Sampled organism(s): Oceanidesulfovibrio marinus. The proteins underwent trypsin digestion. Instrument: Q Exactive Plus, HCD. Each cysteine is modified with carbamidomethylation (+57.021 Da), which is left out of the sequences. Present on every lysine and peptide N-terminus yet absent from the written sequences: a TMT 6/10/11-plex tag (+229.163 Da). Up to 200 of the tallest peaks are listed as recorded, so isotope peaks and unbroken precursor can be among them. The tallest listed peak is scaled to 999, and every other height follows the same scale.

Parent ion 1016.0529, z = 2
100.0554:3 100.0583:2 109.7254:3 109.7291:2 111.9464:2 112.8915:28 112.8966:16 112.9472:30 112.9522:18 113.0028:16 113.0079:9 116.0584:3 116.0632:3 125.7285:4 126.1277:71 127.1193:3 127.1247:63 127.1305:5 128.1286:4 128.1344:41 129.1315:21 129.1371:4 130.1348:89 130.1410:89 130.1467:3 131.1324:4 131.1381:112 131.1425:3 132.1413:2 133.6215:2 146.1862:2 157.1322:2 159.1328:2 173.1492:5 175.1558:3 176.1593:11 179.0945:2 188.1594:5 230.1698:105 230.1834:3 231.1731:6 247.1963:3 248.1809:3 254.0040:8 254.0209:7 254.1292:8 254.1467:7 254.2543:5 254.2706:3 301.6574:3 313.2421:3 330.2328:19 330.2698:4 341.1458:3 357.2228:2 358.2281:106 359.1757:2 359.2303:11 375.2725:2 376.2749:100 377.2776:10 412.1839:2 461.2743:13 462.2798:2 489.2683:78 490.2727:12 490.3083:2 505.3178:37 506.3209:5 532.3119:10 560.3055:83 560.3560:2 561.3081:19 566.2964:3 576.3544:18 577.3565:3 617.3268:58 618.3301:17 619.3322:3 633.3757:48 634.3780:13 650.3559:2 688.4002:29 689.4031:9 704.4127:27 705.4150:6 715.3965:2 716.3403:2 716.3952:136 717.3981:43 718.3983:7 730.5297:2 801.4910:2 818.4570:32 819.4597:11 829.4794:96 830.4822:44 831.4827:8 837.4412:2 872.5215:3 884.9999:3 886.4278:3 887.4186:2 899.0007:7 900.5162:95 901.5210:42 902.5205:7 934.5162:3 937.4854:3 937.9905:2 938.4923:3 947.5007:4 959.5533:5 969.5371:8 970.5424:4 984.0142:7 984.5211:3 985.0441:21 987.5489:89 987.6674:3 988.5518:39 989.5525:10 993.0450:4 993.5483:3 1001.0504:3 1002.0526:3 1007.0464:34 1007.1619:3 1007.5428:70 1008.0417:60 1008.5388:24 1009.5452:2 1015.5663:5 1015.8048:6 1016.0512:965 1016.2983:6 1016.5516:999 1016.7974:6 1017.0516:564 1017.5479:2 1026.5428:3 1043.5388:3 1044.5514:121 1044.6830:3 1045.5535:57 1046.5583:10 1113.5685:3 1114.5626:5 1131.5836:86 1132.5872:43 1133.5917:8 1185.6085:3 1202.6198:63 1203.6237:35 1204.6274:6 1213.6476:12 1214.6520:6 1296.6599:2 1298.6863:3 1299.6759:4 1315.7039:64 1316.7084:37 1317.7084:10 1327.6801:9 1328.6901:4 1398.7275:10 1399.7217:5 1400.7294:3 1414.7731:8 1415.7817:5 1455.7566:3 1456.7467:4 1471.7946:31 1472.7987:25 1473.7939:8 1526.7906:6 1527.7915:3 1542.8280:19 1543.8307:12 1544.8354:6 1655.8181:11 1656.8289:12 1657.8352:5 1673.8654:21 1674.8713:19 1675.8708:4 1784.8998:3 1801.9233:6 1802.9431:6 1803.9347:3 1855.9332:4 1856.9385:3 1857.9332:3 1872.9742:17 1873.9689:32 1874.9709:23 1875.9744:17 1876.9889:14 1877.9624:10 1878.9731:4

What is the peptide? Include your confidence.
QMAGVLASPENAGAEK (very strong, 99%)

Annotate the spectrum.
376.2749 y1, 505.3178 y2, 576.3544 y3, 633.3757 y4, 704.4127 y5, 818.4570 y6, 947.5007 y7, 1044.5514 y8, 1131.5836 y9, 566.2964 y9++, 1202.6198 y10, 1315.7039 y11, 1414.7731 y12, 1471.7946 y13, 1542.8280 y14, 1673.8654 y15, 837.4412 y15++, 358.2281 b1, 489.2683 b2, 560.3055 b3, 617.3268 b4, 716.3952 b5, 829.4794 b6, 900.5162 b7, 987.5489 b8, 1213.6476 b10, 1327.6801 b11, 1398.7275 b12, 1455.7566 b13, 1526.7906 b14, 1655.8181 b15, 1026.5428 y8-H2O, 1113.5685 y9-H2O, 1114.5626 y9-NH3, 1298.6863 y11-NH3, 969.5371 b8-H2O, 330.2328 a1, 461.2743 a2, 532.3119 a3, 688.4002 a5, 872.5215 a7, 959.5533 a8, 1007.0464 prec-H2O++, 1007.5428 prec-NH3++, 1016.0512 prec++, 341.1458 PEN internal, 359.1757 MAGV internal, 412.1839 PENA internal, 230.1698 tag ion, 126.1277 tag reporter, 127.1193 tag reporter, 127.1247 tag reporter, 127.1305 tag reporter, 128.1286 tag reporter, 128.1344 tag reporter, 129.1315 tag reporter, 129.1371 tag reporter, 130.1348 tag reporter, 130.1410 tag reporter, 130.1467 tag reporter, 131.1324 tag reporter, 131.1381 tag reporter, 131.1425 tag reporter, 132.1413 tag reporter 13C, 231.1731 tag ion 13C, 359.2303 b1 13C, 377.2776 y1 13C, 462.2798 a2 13C, 490.2727 b2 13C, 506.3209 y2 13C, 561.3081 b3 13C, 577.3565 y3 13C, 618.3301 b4 13C, 619.3322 b4 13C2, 634.3780 y4 13C, 689.4031 a5 13C, 705.4150 y5 13C, 717.3981 b5 13C, 718.3983 b5 13C2, 819.4597 y6 13C, 830.4822 b6 13C, 831.4827 b6 13C2, 901.5210 b7 13C, 902.5205 b7 13C2, 970.5424 b8-H2O 13C, 988.5518 b8 13C, 989.5525 b8 13C2, 1008.0417 prec-NH3++ 13C, 1008.5388 prec-NH3++ 13C2, 1016.5516 prec++ 13C, 1017.0516 prec++ 13C2, 1017.5479 prec++ 13C3, 1045.5535 y8 13C, 1046.5583 y8 13C2, 1132.5872 y9 13C, 1133.5917 y9 13C2, 1203.6237 y10 13C, 1204.6274 y10 13C2, 1214.6520 b10 13C, 1316.7084 y11 13C, 1317.7084 y11 13C2, 1328.6901 b11 13C, 1399.7217 b12 13C, 1400.7294 b12 13C2, 1415.7817 y12 13C, 1472.7987 y13 13C, 1473.7939 y13 13C2, 1527.7915 b14 13C, 1543.8307 y14 13C, 1544.8354 y14 13C2, 1656.8289 b15 13C, 1657.8352 b15 13C2, 1674.8713 y15 13C, 1675.8708 y15 13C2

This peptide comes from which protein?
Hydrogenase iron-sulfur subunit (DQK91_21725, A0A6P1ZBX7), residues 148 to 163.

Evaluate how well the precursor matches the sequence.
Calculated m/z 1016.0509 implies an error of +2.0 ppm.

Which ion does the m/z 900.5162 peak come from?
m/z 900.5162 is b7: the first 7 residues (QMAGVLA), charge 1+.

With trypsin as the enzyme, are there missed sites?
No, none.